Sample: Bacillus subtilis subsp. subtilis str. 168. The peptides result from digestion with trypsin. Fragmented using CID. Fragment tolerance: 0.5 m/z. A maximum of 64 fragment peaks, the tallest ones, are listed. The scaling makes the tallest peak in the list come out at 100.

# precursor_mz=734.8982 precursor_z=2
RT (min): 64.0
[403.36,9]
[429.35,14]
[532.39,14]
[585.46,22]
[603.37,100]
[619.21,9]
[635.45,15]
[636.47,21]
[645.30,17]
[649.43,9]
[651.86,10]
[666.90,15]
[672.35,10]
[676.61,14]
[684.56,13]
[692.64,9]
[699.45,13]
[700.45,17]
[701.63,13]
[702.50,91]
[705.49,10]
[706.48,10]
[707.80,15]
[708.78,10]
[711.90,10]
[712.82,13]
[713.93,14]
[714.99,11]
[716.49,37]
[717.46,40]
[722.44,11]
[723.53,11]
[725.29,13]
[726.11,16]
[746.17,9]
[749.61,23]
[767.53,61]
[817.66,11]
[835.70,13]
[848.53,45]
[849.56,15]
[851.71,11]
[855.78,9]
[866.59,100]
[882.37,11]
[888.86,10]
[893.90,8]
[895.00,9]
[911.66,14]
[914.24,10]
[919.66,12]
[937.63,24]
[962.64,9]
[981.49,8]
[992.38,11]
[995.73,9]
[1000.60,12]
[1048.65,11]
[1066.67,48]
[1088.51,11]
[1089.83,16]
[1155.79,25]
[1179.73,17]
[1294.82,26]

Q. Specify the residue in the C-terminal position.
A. V, valine.

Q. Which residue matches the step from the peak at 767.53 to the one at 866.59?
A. The gap amounts to 99.06; the matching residue is valine (V) at residue mass 99.07.

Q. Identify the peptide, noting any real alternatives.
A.
- ISLPENLVAELDGV [firm, 99%]

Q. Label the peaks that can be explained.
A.
403.36 y4
532.39 y5
603.37 y6
636.47 b6-H2O
702.50 y7
726.11 parent-H2O++
767.53 b7
848.53 b8-H2O
866.59 b8
919.66 b9-H2O
937.63 b9
1048.65 b10-H2O
1066.67 b10
1155.79 y11
1179.73 b11
1294.82 b12

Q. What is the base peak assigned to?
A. Identity of m/z 603.37: y6 - the last 6 residues (AELDGV), charge 1+.

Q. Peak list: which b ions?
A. b7, b8, b9, b10, b11 and b12.

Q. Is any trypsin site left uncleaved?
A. The peptide contains none.

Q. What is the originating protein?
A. Antitoxin EndoAI (ndoAI, P96621), residues 12 to 25.